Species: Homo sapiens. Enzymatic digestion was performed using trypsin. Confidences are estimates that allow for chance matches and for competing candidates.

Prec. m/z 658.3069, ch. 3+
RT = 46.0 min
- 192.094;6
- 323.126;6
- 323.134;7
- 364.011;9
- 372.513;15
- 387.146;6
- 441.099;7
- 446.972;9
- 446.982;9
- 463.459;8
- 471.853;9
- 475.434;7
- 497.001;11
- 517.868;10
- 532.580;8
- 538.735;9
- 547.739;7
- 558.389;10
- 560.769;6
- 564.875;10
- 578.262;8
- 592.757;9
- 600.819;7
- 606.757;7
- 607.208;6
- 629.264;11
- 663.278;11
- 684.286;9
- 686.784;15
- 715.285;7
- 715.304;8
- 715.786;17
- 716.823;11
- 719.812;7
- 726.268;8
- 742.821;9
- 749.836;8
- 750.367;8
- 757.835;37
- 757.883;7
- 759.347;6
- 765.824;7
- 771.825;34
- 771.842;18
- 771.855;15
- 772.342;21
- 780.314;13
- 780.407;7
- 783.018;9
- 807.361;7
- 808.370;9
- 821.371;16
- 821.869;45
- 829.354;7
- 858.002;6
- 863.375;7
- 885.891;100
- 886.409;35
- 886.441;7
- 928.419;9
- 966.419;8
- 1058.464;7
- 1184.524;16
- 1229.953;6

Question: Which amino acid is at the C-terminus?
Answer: That is alanine (A).

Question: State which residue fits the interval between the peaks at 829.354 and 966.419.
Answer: The difference is 137.065, which corresponds to histidine (H), residue mass 137.059.

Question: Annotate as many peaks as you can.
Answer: 885.891 [b15++]; 772.342 [b13++ isotope]; 771.842 [b13++]; 821.371 [b14++]; 686.784 [b11++]; 629.264 [b10++]; 538.735 [b9-H2O++]; 966.419 [b8+]; 547.739 [b9++]; 829.354 [b7+]; 715.285 [b12++]; 759.347 [y13++]

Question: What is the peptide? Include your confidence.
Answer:
- DDKPVNC(cam)HQYDGLVELA - 0.99

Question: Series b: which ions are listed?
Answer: b7, b8, b9, b10, b11, b12, b13, b14 and b15.